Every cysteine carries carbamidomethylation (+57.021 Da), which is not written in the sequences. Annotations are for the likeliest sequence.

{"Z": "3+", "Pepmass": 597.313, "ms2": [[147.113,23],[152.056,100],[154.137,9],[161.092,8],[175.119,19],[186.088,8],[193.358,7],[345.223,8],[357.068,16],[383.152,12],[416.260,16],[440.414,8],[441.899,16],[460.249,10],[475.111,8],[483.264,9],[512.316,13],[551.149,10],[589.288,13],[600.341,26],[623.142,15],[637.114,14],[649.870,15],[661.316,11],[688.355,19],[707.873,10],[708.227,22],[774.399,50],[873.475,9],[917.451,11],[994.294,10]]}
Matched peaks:
| m/z | ion |
|---|---|
| 147.113 | y1+ |
| 661.316 | y6+ |
| 774.399 | y7+ |
| 873.475 | y8+ |
| 589.288 | b5+ |
| 688.355 | b6+ |
| 917.451 | b9+ |
Sequences that fit:
#1 HPPAWVASAVLEEQAGK - very likely
Mods: none
Formula: C81H124N22O24
Explained intensity: 26%
Bond coverage: 6 of 16
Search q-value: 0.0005
Protein: Pre-mRNA-processing factor 6 (prp-6, Q9GRZ2)
Taxon: Caenorhabditis elegans
Measured neutral mass: 1788.917 Da
Order not fixed by the main ion series: H1-W5, A7-A9, E12-G16

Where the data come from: The sample is from Caenorhabditis elegans. The peptides result from digestion with trypsin. MS/MS acquired on Q Exactive. Charge deconvolution was applied to those fragments whose charge was readable.